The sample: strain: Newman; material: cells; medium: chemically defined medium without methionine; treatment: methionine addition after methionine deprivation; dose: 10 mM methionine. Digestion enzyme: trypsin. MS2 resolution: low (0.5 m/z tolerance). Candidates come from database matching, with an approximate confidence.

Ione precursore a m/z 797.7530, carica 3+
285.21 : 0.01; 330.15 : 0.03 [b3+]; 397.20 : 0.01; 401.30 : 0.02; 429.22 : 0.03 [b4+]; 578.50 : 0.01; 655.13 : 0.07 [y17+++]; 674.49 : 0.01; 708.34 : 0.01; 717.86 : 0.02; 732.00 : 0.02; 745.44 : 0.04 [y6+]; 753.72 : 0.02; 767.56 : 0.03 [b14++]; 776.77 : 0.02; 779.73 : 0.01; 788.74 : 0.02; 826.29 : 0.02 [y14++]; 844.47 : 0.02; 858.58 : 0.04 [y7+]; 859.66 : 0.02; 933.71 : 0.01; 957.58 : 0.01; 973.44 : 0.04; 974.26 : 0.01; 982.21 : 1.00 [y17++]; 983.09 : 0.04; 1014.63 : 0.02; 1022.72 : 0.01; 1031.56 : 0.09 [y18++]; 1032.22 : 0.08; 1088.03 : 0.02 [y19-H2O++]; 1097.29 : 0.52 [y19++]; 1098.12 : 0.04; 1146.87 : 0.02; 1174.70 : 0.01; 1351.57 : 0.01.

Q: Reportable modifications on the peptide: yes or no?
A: The answer is yes: a heavy SILAC label on K11 and a heavy SILAC label on K21.

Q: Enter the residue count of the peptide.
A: Length: 21 residues.

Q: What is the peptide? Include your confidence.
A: VVMVPNTPTEK[Label:13C(6)15N(2)]DDVIAENYLK[Label:13C(6)15N(2)] (0.99)

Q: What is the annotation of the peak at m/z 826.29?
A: Ion: y14++. m/z: 826.29. Corresponds to the last 14 residues (PTEKDDVIAENYLK), charge 2+.